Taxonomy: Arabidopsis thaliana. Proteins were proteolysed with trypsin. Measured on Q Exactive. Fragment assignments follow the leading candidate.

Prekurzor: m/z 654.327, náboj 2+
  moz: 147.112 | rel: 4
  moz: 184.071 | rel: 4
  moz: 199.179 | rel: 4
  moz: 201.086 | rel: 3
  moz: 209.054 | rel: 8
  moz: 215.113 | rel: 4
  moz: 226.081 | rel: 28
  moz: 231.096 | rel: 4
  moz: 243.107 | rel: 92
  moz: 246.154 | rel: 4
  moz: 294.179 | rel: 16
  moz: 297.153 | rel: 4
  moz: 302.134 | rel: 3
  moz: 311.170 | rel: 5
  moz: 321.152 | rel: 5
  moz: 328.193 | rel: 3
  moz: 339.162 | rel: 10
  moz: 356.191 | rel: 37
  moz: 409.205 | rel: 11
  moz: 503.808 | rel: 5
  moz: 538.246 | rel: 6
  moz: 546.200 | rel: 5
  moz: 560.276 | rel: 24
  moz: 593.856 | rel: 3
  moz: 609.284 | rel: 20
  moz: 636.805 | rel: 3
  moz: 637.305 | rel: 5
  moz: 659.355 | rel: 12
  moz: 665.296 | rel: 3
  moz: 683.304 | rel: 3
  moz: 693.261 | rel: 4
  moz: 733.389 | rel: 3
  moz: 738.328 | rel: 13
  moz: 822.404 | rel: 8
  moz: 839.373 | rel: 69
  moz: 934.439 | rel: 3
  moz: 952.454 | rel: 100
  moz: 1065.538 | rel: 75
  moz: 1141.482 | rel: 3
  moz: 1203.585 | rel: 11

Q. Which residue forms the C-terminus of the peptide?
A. Lysine [K].

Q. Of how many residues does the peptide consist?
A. A total of 11 residues.

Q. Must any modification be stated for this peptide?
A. No, there is none to report.

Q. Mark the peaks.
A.
147.11 → y1
201.09 → int EA
215.11 → a2
226.08 → b2-NH3
231.10 → int TE
243.11 → b2
294.18 → y2
302.13 → int TEA
328.19 → a3
339.16 → b3-NH3
356.19 → b3
409.21 → y3
538.25 → y4
609.28 → y5
738.33 → y6
839.37 → y7
934.44 → y8-H2O
952.45 → y8
1065.54 → y9

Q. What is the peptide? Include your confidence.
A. NQIITEAEDFK (near certain, 99%)

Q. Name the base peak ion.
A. Assignment for m/z 952.454: y8, i.e. the last 8 residues (ITEAEDFK), charge 1+.

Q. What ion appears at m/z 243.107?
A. The m/z 243.107 peak is b2, meaning the first 2 residues (NQ), charge 1+.

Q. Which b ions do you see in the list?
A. b2 and b3.